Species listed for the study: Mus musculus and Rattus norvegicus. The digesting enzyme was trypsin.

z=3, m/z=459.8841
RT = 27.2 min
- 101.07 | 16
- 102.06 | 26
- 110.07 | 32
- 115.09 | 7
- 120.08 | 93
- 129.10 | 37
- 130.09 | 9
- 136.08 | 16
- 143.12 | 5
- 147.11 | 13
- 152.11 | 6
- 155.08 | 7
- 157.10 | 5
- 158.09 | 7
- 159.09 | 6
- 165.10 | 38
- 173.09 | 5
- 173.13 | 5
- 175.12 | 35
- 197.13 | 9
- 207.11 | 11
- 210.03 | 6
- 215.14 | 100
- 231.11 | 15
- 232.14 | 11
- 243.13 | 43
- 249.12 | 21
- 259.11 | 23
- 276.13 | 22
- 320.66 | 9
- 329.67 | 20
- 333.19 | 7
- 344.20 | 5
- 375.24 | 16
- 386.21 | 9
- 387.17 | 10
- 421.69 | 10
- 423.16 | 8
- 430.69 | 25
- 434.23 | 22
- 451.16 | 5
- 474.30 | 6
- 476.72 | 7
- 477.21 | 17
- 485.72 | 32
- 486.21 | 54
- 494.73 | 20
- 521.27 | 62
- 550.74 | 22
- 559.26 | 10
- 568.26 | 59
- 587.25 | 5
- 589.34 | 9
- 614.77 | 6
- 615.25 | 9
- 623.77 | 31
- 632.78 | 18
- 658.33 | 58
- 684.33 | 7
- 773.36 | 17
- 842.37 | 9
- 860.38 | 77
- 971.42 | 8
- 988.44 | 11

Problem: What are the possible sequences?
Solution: LEFQSDHSTTGR
Estimated probability: 99%
Other candidates: none close

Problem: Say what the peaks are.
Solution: 215.14 a2 | 120.08 F immonium | 860.38 y8 | 521.27 y5 | 568.26 y10++ | 658.33 y6 | 486.21 y9-NH3++ | 243.13 b2 | 175.12 y1 | 485.72 y9-H2O++ | 110.07 H immonium | 623.77 y11-H2O++ | 102.06 E immonium | 430.69 y8++ | 276.13 int FQ | 434.23 y4 | 329.67 y6++ | 494.73 y9++ | 632.78 y11++ | 773.36 y7 | 101.07 Q immonium | 232.14 y2 | 988.44 y9 | 421.69 y8-H2O++ | 559.26 y10-H2O++ | 320.66 y6-H2O++ | 842.37 y8-H2O | 971.42 y9-NH3 | 158.09 y1-NH3 | 333.19 y3

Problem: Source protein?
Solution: CUB and sushi domain-containing protein 1 (Csmd1, Q923L3, Mus musculus), residues 672 to 683 (other genes whose proteins hold it: 2).